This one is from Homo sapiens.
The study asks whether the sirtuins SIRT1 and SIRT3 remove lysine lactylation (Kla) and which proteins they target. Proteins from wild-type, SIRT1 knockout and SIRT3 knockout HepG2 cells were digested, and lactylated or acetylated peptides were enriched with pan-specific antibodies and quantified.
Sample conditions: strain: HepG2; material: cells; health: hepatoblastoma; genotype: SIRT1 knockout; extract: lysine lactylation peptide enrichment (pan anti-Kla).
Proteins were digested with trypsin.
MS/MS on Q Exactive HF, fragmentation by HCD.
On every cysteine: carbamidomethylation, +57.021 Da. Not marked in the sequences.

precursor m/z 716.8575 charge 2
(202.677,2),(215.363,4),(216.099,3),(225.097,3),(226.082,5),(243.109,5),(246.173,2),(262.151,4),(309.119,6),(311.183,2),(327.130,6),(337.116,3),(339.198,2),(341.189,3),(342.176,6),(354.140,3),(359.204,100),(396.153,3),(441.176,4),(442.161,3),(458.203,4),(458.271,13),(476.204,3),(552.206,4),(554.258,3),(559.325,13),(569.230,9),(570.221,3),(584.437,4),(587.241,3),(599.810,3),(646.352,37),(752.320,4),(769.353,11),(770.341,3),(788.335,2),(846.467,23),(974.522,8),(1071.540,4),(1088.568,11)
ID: ESQNQK[+72.0211]STVPSR
Match confidence: medium, 75%
Not ruled out: none found
Measured neutral mass: 1431.700 Da
Interpreted peaks:
y2 262.151
y3 359.204
y4 458.271
y5 559.325
y6 646.352
y7 846.467
y8 974.522
y9 1088.568
b5 587.241
y3-18 341.189
y3-17 342.176
y9-17 1071.540
y10-18(2+) 599.810
b3-18 327.130
b4-18 441.176
b4-17 442.161
b5-18 569.230
b6-18 769.353
internal SQ 216.099
internal QN 243.109